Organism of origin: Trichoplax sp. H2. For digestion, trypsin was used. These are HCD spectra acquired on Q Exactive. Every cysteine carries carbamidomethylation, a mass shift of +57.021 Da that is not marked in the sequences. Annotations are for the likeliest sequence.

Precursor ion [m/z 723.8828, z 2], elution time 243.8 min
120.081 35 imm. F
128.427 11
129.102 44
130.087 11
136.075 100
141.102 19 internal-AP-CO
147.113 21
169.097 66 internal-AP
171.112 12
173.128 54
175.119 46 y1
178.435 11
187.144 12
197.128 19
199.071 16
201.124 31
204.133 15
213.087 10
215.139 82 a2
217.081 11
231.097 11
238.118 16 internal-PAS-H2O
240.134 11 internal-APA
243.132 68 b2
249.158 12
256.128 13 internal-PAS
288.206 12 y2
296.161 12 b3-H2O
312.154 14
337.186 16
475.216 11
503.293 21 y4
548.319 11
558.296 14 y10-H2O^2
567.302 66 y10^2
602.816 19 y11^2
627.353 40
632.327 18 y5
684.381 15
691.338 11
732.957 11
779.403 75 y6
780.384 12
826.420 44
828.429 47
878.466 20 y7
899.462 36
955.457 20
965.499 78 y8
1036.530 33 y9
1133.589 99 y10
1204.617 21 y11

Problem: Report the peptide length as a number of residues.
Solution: 13 amino acid residues.

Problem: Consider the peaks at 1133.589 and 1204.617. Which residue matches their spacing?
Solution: The step is 71.028; alanine (A) has residue mass 71.037 and matches it.

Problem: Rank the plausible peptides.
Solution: EIAPASVFENTLR
Match probability: 99%

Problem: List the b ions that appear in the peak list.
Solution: b2.

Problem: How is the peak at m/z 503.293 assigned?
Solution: Identity of m/z 503.293: y4 - the last 4 residues (NTLR), charge 1+.

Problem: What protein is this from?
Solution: Perlecan-like perl 1 protein (perl 1, A0A0F6QN00, Trichoplax adhaerens), residues 4193 to 4205.

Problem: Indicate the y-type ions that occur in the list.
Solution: y1, y2, y4, y5, y6, y7, y8, y9, y10 and y11.